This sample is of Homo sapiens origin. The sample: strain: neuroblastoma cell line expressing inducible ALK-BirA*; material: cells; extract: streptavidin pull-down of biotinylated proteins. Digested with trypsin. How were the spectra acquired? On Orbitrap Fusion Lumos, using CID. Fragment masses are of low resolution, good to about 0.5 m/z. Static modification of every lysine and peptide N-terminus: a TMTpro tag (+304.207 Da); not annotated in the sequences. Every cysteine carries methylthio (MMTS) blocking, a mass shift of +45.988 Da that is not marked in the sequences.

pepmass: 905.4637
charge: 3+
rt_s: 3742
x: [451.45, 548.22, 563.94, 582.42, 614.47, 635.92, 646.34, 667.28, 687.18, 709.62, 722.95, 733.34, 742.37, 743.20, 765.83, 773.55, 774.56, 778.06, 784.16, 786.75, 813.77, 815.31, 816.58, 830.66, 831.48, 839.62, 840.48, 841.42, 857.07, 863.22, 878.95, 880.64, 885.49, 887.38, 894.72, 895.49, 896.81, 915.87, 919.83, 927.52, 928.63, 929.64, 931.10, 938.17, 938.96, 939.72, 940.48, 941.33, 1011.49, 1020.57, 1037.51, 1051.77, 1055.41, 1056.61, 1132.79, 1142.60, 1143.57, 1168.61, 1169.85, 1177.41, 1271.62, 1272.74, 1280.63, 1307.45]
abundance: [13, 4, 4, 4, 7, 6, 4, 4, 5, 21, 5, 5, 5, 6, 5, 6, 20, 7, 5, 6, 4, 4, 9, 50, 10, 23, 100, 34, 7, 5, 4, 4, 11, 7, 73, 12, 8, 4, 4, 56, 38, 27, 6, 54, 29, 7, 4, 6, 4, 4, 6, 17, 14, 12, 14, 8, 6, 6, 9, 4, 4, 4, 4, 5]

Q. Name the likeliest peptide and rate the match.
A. {"HQELQAMQM(ox)ELQSPEYK": 0.98}

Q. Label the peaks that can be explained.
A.
451.45,y1
614.47,y2
635.92,b8++
709.62,b9++
722.95,y9++
830.66,b11++
840.48,y4
841.42,y4 13C
885.49,b12-H2O++
894.72,b12++
927.52,y5
928.63,y5 13C
938.17,b13++
1011.49,b6
1055.41,y6
1132.79,b16++
1142.60,b7
1143.57,b7 13C
1168.61,y7
1280.63,y8-NH3

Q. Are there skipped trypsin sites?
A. Missed sites: 0.

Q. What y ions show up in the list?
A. y1, y2, y4, y5, y6, y7 and y9.

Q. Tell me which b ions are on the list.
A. b6, b7, b8, b9, b11, b12, b13 and b16.